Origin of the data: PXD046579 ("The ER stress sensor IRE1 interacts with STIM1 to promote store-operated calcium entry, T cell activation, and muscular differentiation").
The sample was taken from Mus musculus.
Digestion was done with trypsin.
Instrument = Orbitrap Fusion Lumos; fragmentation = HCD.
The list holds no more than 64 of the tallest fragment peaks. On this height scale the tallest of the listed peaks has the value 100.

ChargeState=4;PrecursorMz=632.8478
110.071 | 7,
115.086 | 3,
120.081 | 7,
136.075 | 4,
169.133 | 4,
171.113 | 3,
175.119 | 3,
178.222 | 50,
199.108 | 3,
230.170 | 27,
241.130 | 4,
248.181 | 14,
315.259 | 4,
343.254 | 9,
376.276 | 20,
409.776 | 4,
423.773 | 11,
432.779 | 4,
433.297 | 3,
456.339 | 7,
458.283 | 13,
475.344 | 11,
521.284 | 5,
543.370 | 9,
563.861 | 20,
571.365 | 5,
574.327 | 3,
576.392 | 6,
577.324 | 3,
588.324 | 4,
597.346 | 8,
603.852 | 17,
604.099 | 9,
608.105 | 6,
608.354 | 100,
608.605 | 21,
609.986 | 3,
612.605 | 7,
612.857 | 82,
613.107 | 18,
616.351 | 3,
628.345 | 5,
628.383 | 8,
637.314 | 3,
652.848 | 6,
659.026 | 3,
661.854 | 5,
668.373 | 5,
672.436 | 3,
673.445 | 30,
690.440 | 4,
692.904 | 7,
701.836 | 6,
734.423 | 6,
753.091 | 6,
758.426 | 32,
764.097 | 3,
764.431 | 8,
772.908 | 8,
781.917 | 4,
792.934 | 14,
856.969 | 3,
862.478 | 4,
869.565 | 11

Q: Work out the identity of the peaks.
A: 376.276: y1; 475.344: y2; 576.392: y3; 673.445: y4; 869.565: y6; 563.861: y8^2; 628.383: y9^2; 692.904: y10^2; 758.426: y11^2; 343.254: b1; 456.339: b2; 543.370: b3; 690.440: b4; 423.773: b5^2; 637.314: b8^2; 701.836: b9^2; 792.934: y12-H3PO4^2; 458.283: b6-H3PO4^2; 588.324: b8-H3PO4^2; 652.848: b9-H3PO4^2; 315.259: a1; 608.354: prec-H3PO4^4; 628.345: prec-H2O^4; 171.113: internal-PT-CO; 199.108: internal-PT; 120.081: imm F; 230.170: tag ion; 608.605: prec-H3PO4^4 M+1

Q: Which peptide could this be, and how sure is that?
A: (+229.16)-LLSFRS(+79.97)MEETRPVPTVK(+229.16)
Estimated confidence: 0.99

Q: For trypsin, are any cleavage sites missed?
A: 1 altogether: after R5.

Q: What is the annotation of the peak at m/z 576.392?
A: m/z 576.392 is labelled y3, which refers to the last 3 residues (TVK), charge 1+.

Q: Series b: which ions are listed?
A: b1, b2, b3, b4, b5, b8 and b9.